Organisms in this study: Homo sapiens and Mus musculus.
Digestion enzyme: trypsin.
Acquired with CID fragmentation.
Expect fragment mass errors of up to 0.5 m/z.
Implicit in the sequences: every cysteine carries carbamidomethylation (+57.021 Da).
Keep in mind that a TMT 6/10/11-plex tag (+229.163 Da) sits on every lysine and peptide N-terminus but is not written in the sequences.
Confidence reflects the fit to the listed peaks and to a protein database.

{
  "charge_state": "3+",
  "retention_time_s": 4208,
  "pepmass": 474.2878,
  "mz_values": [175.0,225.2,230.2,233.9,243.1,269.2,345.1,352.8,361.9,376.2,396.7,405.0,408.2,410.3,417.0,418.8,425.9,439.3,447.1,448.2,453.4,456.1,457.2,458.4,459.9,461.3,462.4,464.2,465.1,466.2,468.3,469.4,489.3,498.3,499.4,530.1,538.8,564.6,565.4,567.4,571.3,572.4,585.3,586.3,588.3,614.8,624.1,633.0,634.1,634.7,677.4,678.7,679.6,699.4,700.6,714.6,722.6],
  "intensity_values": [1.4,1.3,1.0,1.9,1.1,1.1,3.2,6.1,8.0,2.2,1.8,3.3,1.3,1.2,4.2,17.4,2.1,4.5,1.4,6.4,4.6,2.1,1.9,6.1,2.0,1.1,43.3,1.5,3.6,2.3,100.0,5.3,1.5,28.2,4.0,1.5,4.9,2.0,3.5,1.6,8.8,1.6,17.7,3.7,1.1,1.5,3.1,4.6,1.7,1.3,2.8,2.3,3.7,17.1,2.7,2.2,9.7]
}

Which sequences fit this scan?
- DLLQHSPLLR (confident)

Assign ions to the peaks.
b1 = 345.1, y6++ = 361.9, b5++ = 418.8, y7++ = 425.9, b6++ = 462.4, p-H2O+++ = 468.3, y4 = 498.3, y4 isotope = 499.4, y9++ = 538.8, b3 = 571.3, b3 isotope = 572.4, y5 = 585.3, y5 isotope = 586.3, b4 = 699.4, b4 isotope = 700.6, y6 = 722.6